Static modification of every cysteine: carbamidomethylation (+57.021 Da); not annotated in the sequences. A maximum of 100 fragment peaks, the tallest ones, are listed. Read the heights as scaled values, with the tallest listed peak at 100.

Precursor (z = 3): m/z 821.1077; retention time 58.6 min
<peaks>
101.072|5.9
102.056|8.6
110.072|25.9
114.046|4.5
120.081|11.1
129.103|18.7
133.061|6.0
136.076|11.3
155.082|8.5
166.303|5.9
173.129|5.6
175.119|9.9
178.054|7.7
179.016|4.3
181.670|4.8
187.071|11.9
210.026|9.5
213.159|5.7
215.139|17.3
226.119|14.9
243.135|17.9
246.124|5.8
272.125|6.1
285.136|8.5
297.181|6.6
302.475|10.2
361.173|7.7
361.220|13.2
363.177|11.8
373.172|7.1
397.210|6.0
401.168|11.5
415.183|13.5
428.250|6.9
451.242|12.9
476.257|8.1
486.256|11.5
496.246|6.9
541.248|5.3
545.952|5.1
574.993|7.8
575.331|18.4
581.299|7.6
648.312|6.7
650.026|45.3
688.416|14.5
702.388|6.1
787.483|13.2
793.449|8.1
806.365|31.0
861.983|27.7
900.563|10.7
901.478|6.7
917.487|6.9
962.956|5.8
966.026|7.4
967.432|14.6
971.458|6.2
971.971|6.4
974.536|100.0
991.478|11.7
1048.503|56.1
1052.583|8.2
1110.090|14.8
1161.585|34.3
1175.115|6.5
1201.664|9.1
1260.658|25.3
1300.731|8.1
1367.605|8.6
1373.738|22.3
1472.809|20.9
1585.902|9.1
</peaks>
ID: IEDGVPQHLVLVLGGKSQDDVSR
Conf.: 99%
Next best: none
Molecular formula: C106H177N31O36; Monoisotopic mass: 2460.2973 Da; Precursor error: +1.6 ppm; Bonds covered: 15 of 22; Protein match: Collagen alpha-3(VI) chain (COL6A3, P12111); Position in protein: 1536-1558; Order taken from the database: I1-E2, P6-Q7, G15-K16, S17-D20, V21-S22
Marked peaks:
y1: 175.12
y3: 361.22
y7: 806.37
y9: 991.48
y9(2+): 496.25
y10: 1048.50
y11: 1161.59
y11(2+): 581.30
y12: 1260.66
y13: 1373.74
y14: 1472.81
y15: 1585.90
y15(2+): 793.45
y16(2+): 861.98
y18(2+): 974.54
y20(2+): 1052.58
y21(2+): 1110.09
b2: 243.14
b4: 415.18
b11: 1201.66
b12: 1300.73
y17-NH3(2+): 917.49
y18-NH3(2+): 966.03
b9-H2O(2+): 486.26
a2: 215.14
internal LV: 213.16
internal PQ: 226.12
internal DGV: 272.13
internal PQH: 363.18
internal EDGV: 401.17
internal PQHLV: 575.33
internal PQHLVL: 688.42
immonium Q: 101.07
immonium E: 102.06
immonium H: 110.07

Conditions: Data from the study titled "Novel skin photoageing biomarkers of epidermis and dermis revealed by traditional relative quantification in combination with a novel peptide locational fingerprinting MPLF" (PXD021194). The sample comes from Homo sapiens. Enzyme used for proteolysis: trypsin. MS used: Q Exactive.